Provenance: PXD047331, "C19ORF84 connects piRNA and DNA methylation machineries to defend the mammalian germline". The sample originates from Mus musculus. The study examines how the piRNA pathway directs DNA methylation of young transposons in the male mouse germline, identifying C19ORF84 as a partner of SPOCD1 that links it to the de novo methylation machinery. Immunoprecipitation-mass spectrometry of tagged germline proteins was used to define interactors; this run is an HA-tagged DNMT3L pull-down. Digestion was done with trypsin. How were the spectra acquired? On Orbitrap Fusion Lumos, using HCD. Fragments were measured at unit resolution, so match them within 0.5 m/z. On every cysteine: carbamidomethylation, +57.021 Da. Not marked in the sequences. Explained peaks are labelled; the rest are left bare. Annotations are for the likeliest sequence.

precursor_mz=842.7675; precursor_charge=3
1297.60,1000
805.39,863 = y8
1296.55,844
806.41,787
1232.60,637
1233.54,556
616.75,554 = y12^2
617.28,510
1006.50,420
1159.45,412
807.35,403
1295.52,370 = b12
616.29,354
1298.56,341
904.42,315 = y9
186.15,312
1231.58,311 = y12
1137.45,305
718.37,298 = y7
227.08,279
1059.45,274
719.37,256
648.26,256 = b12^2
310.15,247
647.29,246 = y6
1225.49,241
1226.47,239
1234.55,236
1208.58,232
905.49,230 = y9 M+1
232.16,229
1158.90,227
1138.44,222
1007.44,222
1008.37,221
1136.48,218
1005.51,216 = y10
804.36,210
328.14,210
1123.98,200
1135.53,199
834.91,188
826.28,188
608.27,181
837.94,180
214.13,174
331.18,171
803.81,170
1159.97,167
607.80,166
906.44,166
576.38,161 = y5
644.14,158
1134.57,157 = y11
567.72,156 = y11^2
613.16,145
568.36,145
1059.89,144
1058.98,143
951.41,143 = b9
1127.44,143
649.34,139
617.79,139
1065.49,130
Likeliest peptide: IGIQTVDHSLCAPETVSAATQTVK
Probability: 90%
Modified residues: only the fixed ones
Elemental formula: C107H180N30O38S
Precursor mass error: +0.4 ppm
Intensity explained: 23%
Bond coverage: 9 of 23
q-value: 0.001
Measured neutral mass: 2525.281 Da